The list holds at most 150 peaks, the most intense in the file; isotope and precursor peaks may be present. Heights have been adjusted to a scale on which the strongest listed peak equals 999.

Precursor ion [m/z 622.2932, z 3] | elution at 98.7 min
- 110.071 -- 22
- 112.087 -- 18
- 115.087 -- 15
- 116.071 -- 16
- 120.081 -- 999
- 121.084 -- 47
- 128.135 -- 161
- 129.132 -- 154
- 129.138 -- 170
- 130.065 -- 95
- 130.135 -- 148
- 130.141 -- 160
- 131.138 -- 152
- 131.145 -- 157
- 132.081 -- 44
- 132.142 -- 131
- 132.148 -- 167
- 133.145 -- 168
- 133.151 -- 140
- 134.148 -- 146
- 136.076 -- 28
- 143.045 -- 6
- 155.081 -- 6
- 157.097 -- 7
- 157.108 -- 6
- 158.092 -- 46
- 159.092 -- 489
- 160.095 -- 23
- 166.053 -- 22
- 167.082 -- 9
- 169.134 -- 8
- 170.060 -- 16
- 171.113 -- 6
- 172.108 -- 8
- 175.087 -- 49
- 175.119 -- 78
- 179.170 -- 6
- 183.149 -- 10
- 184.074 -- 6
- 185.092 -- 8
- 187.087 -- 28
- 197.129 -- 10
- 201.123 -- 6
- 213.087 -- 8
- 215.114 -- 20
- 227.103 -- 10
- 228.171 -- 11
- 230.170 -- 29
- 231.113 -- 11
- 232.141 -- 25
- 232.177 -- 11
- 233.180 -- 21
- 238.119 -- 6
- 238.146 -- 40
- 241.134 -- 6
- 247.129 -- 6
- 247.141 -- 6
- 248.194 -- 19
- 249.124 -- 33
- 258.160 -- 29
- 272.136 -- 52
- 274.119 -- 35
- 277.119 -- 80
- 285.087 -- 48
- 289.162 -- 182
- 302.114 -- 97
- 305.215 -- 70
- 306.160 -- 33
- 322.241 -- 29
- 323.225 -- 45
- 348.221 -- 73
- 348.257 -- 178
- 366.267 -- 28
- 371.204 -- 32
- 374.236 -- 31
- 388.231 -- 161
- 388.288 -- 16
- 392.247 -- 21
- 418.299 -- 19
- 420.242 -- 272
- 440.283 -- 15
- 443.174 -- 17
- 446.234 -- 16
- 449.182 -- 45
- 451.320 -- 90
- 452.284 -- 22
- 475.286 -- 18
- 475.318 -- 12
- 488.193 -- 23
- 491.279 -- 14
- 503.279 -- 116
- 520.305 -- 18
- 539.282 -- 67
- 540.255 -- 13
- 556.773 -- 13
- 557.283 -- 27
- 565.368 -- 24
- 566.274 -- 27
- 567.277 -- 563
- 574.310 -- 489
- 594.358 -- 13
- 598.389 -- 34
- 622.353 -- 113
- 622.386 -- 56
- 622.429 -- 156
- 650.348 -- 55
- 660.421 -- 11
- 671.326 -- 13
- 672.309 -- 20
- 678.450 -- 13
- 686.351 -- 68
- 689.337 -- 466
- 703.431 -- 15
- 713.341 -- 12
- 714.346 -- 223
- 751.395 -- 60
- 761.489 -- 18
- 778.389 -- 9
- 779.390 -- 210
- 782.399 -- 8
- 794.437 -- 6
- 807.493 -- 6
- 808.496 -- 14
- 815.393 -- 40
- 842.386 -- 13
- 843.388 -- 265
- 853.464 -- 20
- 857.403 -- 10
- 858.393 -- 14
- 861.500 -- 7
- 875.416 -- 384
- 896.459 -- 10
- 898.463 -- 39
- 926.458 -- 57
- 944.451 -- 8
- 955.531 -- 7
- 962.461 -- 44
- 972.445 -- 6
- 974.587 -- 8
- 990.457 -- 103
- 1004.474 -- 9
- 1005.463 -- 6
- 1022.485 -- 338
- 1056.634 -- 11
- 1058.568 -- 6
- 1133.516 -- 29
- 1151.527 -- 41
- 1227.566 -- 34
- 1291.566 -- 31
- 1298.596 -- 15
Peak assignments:
R-NH3 immonium 112.087
F immonium 120.081
F immonium isotope 121.084
reporter 128.135
reporter 129.132
reporter 129.138
reporter 130.135
reporter 130.141
reporter 131.138
reporter 131.145
reporter 132.142
reporter 132.148
reporter 133.145
reporter 133.151
reporter 134.148
int. VG 157.097
y1-H2O 157.108
y1-NH3 158.092
W immonium 159.092
W immonium isotope 160.095
y1 175.119
y2-NH3 215.114
y2 232.141
int. FE-CO 249.124
y3-NH3 272.136
int. WD-CO 274.119
int. FE 277.119
y3 289.162
int. WD 302.114
whole tag 305.215
y4-NH3 371.204
y4 388.231
a1 392.247
b1 420.242
int. FWD 449.182
int. WDW 488.193
b2-CH4SO 503.279
a2 539.282
y5-NH3 557.283
b2 567.277
y5 574.310
b3-CH4SO 650.348
y6-H2O 671.326
y6-NH3 672.309
a3 686.351
y6 689.337
b3 714.346
b4-CH4SO 779.390
a4 815.393
b4 843.388
y7-H2O 857.403
y7-NH3 858.393
y7 875.416
b5-CH4SO 926.458
a5 962.461
b5-H2O 972.445
b5 990.457
y8-H2O 1004.474
y8-NH3 1005.463
y8 1022.485
y9-H2O 1133.516
y9 1151.527
b7-CH4SO 1227.566
b7 1291.566
y10 1298.596
Peptide matches:
#1 [TMTpro]-N[Deamidated]M[Oxidation]FEFWDWVGGR, probability 0.99
Modifications: a TMTpro tag on the N-terminus, deamidation on N1 and oxidation on M2 | Monoisotopic mass: 1863.8575 Da | Explained intensity: 80% | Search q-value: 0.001 | Protein's organism: Rattus norvegicus | Observed mass: 1863.858 Da | Order taken from the database: none

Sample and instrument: Origin (species): Rattus norvegicus. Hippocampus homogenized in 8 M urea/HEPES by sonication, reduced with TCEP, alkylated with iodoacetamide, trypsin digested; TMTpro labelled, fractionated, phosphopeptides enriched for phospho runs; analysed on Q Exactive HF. Recorded for this sample: material: hippocampus; time: aged (70 weeks old at start); tmt mix: ethanol gavage and water gavage rats; fraction: 4. The digesting enzyme was trypsin. MS/MS acquired on Q Exactive HF.